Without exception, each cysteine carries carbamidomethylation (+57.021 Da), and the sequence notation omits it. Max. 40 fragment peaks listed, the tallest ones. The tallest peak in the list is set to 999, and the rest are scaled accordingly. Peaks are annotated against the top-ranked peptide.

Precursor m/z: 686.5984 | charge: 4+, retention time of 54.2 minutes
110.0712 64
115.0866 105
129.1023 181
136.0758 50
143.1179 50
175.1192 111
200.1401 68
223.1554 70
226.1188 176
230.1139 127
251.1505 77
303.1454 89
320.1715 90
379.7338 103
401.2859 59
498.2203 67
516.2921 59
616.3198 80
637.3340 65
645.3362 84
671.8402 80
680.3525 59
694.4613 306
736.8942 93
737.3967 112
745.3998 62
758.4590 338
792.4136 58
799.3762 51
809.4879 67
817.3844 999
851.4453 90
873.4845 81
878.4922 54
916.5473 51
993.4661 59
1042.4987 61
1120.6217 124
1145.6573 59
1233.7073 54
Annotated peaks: b7 (817.3844); y6 (758.4590); y6-CH4SO (694.4613); internal-PQ (226.1188); internal-QT (230.1139); y12++ M+1 (737.3967); y1 (175.1192); y6++ (379.7338); y12++ (736.8942); b2 (320.1715); y14++ (851.4453); b2-NH3 (303.1454); b5 (645.3362); y7 (873.4845); y10++ (616.3198); y11-NH3++ (671.8402); y7-CH4SO (809.4879); internal-PVEGD (498.2203); b9 (1042.4987); b17++ (993.4661); y11++ (680.3525); b4 (516.2921); y3 (401.2859); y13-NH3++ (792.4136); b7-H2O (799.3762); immonium Y (136.0758)
Shortlist:
1. YRPVEGDPQTQLQDDKDPM[+15.9949]LILR (high)
Modifications: oxidation on M19
Bonds covered: 12 of 22
Precursor neutral mass: 2742.364 Da
Residues whose order the peaks leave open: Y1-R2, P3-V4, G6-D7, P8-Q9, T10-Q11, D14-K16, P18-L20

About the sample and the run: The sample under study is from Homo sapiens. The sample: clinical group: histologically normal; time: adult; material: natural killer cells; extract: SDS-PAGE gel protein fractionation; method: gel fractionation, LTQ Orbitrap Elite; fraction: 11. For these spectra the fragmentation method was HCD.